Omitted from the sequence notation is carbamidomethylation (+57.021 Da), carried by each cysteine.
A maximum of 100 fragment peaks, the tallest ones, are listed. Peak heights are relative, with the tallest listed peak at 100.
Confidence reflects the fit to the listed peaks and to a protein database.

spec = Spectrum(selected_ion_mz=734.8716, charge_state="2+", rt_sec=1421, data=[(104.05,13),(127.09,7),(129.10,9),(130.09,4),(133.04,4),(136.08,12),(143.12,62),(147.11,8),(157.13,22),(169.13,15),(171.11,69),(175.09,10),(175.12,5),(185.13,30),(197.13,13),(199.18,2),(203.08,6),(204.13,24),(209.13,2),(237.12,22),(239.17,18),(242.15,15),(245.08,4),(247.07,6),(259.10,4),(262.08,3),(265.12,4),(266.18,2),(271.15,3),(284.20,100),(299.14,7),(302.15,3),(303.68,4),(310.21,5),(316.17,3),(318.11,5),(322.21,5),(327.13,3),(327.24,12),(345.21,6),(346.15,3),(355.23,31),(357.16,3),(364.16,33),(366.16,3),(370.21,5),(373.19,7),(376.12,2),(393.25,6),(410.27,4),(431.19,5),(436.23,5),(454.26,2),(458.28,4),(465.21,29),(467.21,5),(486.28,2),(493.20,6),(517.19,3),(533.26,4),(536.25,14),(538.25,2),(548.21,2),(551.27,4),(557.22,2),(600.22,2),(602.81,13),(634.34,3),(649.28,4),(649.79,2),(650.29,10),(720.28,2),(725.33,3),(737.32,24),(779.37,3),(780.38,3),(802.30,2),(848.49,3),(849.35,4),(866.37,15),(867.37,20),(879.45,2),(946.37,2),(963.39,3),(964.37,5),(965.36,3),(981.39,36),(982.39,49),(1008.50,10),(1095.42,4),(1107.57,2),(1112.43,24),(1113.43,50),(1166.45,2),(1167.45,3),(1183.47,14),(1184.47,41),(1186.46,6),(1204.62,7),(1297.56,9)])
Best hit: TYPVCTITSTPTK
Est. probability: 90%
PTMs: only the fixed ones
Formula: C64H105N15O22S
Mass error: +0.5 ppm
Matched intensity: 9%
Backbone bonds with an ion: 6 of 12
Precursor neutral mass: 1467.729 Da
Residues the ladder does not order: T1-Y2, C5-I7, T8-T10, P11-T12
Ion assignments: 147.11 [y1], 345.21 [y3], 634.34 [y6], 1008.50 [y9], 1107.57 [y10], 1204.62 [y11], 602.81 [y11²⁺], 265.12 [b2], 129.10 [y1-H2O], 130.09 [y1-NH3], 237.12 [a2], 133.04 [immonium C(cam)], 136.08 [immonium Y]
Apparently also in the isolation window: GILAMDESNATCGK (2+), giving 171.11 [b2], 204.13 [y2], 284.20 [b3], 355.23 [b4], 364.16 [y3], 465.21 [y4], 486.28 [b5], 536.25 [y5], 650.29 [y6], 737.32 [y7], 866.37 [y8], 981.39 [y9], 1112.43 [y10], 1183.47 [y11]

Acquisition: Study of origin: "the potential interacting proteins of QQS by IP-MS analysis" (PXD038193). The analysed material came from Arabidopsis thaliana. Protease used: trypsin. Precursors were fragmented using HCD; instrument: LTQ.